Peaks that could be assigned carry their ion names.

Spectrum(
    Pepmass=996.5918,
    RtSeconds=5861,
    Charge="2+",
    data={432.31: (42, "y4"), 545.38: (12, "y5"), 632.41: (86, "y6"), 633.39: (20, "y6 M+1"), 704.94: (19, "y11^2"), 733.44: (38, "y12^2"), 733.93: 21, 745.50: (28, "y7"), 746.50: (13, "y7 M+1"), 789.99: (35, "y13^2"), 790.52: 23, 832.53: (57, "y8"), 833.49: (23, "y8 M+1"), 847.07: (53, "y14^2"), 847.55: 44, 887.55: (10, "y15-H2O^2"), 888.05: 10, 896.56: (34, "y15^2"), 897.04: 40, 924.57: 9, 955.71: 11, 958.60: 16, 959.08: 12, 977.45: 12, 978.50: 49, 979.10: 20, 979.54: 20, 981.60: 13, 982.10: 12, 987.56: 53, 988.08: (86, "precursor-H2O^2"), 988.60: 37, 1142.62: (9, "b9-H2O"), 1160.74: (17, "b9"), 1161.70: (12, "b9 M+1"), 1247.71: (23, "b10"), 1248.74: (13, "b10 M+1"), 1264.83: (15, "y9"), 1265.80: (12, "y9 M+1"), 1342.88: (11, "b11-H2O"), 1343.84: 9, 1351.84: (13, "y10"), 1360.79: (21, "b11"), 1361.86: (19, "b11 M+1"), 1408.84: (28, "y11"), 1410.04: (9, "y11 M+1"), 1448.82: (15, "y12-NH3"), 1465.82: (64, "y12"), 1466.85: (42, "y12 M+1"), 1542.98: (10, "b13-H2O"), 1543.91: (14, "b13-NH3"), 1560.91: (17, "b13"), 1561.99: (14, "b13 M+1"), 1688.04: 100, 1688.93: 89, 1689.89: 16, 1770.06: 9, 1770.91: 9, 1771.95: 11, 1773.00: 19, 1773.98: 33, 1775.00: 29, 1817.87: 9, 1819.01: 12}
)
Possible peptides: {"SLVNLGGSK(+304.21)SISISVAR": 0.99}
PTMs: an iTRAQ 8-plex tag on K9
Precursor error: +0.4 ppm
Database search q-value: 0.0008
Protein match: Keratin, type II cytoskeletal 1 (KRT1, P04264)
Precursor neutral mass: 1991.169 Da
Order not fixed by the main ion series: S1-L2, S14-R17

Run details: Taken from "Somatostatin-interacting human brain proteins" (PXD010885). The origin of the sample is Homo sapiens. Conditions of this sample: material: brain frontal lobe extract; clinical group: non-dementia postmortem; extract: streptavidin affinity capture eluate with biotinylated somatostatin peptide baits; mixed baits: SST28, SST14, SST14Δ7–10 control. Proteins were digested with trypsin. Spectra were recorded on Orbitrap Fusion ETD using CID fragmentation. MS2 resolution: low (0.5 m/z tolerance).